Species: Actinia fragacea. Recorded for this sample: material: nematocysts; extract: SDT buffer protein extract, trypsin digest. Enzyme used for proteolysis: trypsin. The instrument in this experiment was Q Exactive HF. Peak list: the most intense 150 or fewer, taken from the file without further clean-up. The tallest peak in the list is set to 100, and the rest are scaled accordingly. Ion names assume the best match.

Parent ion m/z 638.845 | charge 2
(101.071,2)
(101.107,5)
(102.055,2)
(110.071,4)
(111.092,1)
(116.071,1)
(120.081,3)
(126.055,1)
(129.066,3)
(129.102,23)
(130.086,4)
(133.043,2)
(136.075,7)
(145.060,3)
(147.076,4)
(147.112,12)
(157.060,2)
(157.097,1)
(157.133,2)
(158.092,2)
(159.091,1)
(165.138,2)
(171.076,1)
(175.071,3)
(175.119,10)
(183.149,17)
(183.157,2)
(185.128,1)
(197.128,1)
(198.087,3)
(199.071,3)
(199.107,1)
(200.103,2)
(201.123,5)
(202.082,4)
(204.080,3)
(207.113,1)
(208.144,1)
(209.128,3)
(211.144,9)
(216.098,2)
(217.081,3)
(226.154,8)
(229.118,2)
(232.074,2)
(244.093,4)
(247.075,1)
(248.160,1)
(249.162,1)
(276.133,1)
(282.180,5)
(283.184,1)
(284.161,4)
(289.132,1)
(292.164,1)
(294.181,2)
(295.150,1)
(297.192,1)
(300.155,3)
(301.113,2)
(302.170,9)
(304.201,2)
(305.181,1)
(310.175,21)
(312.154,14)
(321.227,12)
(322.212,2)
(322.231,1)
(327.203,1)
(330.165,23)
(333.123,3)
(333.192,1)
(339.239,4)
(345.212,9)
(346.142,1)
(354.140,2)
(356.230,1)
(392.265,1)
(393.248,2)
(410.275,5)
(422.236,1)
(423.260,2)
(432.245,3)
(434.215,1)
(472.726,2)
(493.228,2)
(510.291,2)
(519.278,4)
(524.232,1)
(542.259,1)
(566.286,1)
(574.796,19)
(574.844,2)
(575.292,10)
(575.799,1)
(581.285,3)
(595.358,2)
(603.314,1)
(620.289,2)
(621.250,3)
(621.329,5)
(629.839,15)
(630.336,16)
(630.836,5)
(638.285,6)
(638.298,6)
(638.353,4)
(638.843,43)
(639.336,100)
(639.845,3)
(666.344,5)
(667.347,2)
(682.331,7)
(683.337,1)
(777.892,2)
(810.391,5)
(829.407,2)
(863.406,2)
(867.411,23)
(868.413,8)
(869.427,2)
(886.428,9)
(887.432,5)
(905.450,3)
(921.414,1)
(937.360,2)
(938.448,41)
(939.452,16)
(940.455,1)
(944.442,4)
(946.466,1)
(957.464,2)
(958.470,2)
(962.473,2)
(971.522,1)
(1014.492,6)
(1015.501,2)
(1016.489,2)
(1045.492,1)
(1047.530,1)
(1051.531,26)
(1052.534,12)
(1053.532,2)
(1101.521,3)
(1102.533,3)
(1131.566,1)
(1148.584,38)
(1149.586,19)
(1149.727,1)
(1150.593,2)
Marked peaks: y1 = 175.12, y3 = 434.22, y4 = 581.29, y5 = 682.33, y6 = 810.39, y7 = 867.41, y8 = 938.45, y9 = 1051.53, y10 = 1148.58, y10++ = 574.80, b2 = 226.15, b3 = 339.24, b4 = 410.28, b6 = 595.36, b8++ = 422.24, b9 = 971.52, y1-NH3 = 158.09, y2-NH3 = 289.13, y8-NH3 = 921.41, y10-NH3 = 1131.57, y10-NH3++ = 566.29, b2-H2O = 208.14, b2-NH3 = 209.13, b3-H2O = 321.23, b3-NH3 = 322.21, b4-H2O = 392.27, b4-NH3 = 393.25, a1 = 101.11, prec-H2O++ = 629.84, prec++ = 638.84, int(AG) = 129.07, int(LA-CO) = 157.13, int(PL-CO) = 183.15, int(LA) = 185.13, int(PL) = 211.14, int(FQ) = 276.13, int(PLA) = 282.18, immonium Q = 101.07, immonium F = 120.08, int(PLA) isotope = 283.18, b3-H2O isotope = 322.23, y10++ isotope = 575.29, y10++ 2nd isotope = 575.80, prec-H2O++ isotope = 630.34, prec-H2O++ 2nd isotope = 630.84, y5 isotope = 683.34, y7 isotope = 868.41, y8 isotope = 939.45, y8 2nd isotope = 940.46, y9 isotope = 1052.53, y9 2nd isotope = 1053.53, y10 isotope = 1149.59, y10 2nd isotope = 1150.59
Call: KPLAGQTFQMR
Confidence: 99%
Calculated mass: 1275.6758 Da | Explained intensity: 50% | Cleavages seen: 10 of 10 | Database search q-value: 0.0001 | Precursor neutral mass: 1275.675 Da